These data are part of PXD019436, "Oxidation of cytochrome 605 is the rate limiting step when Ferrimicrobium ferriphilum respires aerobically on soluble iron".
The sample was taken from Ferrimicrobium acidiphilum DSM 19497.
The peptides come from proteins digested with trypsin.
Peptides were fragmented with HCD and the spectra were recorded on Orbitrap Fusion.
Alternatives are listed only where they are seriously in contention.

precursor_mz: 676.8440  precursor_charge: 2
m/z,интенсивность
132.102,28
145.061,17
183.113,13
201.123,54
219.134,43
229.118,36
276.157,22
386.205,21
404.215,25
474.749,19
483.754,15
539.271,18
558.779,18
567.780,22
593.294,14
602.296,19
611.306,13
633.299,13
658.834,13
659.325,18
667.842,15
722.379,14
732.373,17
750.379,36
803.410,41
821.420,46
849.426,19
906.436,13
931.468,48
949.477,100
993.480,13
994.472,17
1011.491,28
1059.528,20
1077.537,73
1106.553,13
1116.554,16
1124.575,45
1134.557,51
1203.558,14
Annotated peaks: y(1) (132.10) | y(2) (219.13) | y(3) (276.16) | y(4) (404.22) | y(10) (1011.49) | y(11) (1124.58) | b(2) (229.12) | b(7) (750.38) | b(8) (821.42) | b(9) (949.48) | b(10) (1077.54) | b(10)(2+) (539.27) | b(11) (1134.56) | b(11)(2+) (567.78) | b(12)(2+) (611.31) | y(4)-18 (386.21) | y(10)-18 (993.48) | y(10)-17 (994.47) | y(11)-18 (1106.55) | b(6)-18 (633.30) | b(7)-18 (732.37) | b(8)-18 (803.41) | b(9)-18 (931.47) | b(10)-18 (1059.53) | b(11)-18 (1116.55) | b(11)-18(2+) (558.78) | b(12)-18(2+) (602.30) | a(2) (201.12) | prec-18(2+) (667.84) | int(GS) (145.06)
Plausible peptides:
1. EVLGDHVAQQGSL - 99%
Monoisotopic mass: 1351.6732 Da; Precursor mass error: +0.2 ppm; Explained intensity: 86%; Bonds covered: 8 of 12; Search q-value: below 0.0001; Protein: Alanine--tRNA ligase (alaS, A0A0D8FXD1); Taxon: Ferrimicrobium acidiphilum; Peptide ends: one end was not made by the enzyme; Order taken from the database: E1-V2, G4-V7